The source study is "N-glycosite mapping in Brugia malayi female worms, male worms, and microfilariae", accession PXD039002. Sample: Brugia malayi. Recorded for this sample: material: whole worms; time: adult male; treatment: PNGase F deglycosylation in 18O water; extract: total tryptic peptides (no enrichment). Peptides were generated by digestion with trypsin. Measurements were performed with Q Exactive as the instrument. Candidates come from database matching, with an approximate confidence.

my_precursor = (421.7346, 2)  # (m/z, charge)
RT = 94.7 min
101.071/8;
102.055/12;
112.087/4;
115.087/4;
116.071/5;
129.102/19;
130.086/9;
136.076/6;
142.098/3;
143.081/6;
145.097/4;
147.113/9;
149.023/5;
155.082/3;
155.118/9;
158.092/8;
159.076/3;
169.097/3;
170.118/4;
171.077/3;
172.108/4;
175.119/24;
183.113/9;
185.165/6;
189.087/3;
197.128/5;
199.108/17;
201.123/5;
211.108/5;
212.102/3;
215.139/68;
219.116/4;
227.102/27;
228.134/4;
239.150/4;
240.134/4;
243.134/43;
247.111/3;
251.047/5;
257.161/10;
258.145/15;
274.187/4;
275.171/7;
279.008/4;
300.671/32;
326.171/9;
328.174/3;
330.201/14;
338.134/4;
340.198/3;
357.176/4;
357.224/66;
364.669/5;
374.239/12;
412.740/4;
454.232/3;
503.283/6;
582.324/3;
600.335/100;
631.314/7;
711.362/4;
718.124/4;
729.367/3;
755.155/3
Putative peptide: LEPEVQK
Probability correct: 99%
Molecular formula: C37H63N9O13 | Monoisotopic mass: 841.4545 Da | Precursor mass error: +0.1 ppm | Intensity explained: 60% | Bonds covered: 5 of 6
Peak annotations: 101.071 [immonium Q]; 102.055 [immonium E]; 129.102 [y1-H2O]; 130.086 [y1-NH3]; 147.113 [y1]; 199.108 [internal EP-CO]; 215.139 [a2]; 227.102 [internal EP]; 228.134 [internal VQ]; 243.134 [b2]; 257.161 [y2-H2O]; 258.145 [y2-NH3]; 275.171 [y2]; 300.671 [y5^2+]; 326.171 [internal PEV]; 357.176 [internal EVQ]; 374.239 [y3]; 454.232 [internal PEVQ]; 503.283 [y4]; 582.324 [y5-H2O]; 600.335 [y5]; 711.362 [y6-H2O]